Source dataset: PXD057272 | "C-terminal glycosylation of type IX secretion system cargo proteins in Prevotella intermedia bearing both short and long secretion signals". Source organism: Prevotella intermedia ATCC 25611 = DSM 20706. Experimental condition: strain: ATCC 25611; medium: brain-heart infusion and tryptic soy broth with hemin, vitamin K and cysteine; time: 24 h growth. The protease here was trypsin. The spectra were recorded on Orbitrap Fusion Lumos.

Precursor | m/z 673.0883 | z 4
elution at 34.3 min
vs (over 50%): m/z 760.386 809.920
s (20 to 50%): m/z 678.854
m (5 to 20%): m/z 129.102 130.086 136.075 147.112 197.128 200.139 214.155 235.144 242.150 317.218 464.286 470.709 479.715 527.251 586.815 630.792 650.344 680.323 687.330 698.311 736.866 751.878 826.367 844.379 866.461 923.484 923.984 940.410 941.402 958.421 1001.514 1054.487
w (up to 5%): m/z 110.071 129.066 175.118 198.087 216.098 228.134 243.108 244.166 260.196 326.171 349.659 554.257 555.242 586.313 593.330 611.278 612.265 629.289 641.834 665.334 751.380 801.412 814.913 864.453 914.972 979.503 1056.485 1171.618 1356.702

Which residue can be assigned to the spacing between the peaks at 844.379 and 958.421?
The difference is 114.042, which corresponds to asparagine (N), residue mass 114.043.

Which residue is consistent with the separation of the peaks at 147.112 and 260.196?
A difference of 113.084 is observed; it matches leucine or isoleucine (L/I), residue mass 113.084.

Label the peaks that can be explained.
y(1) +K 147.112, y(2) +I 260.196, y(3) +G 317.218, y(4) +F 464.286, y(5) +E 593.330, y(7) +RD 864.453, y(8) +H 1001.514, y(10) +AV 1171.618, y(10)²⁺ 586.313, y(11)²⁺ +Q 650.344, y(12) +G 1356.702, y(12)²⁺ 678.854, y(13)²⁺ +Y 760.386, y(14)²⁺ +V 809.920, y(15)²⁺ +I 866.461, y(16)²⁺ +N 923.484, b(2) +QL 242.150, b(6) 629.289, b(8) +SQ 844.379, b(9) +N 958.421, y(1)-H2O 129.102, y(1)-NH3 130.086, y(11)-NH3²⁺ 641.834, y(13)-H2O²⁺ 751.380, y(13)-NH3²⁺ 751.878, y(14)-NH3²⁺ 801.412, y(16)-NH3²⁺ 914.972, b(3)-NH3 326.171, b(5)-H2O 554.257, b(5)-NH3 555.242, b(6)-H2O 611.278, b(6)-NH3 612.265, b(7)-H2O 698.311, b(8)-H2O 826.367, b(9)-H2O 940.410, b(9)-NH3 941.402, b(10)-NH3 1054.487, a(2) 214.155, int. TN-H2O 198.087, int. NI-CO 200.139, int. TN 216.098, int. NI 228.134, int. QN 243.108, imm. H 110.071, imm. Y 136.075, y(16)²⁺ iso1 923.984

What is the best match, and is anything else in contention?
QLTNDGSQNIVYGQAVHRDEFGIK - firm, 99%

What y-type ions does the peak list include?
y1, y2, y3, y4, y5, y7, y8, y10, y11, y12, y13, y14, y15 and y16.

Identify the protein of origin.
S9 family peptidase (CTM59_08035, A0A2M8TJH4), residues 175 to 198.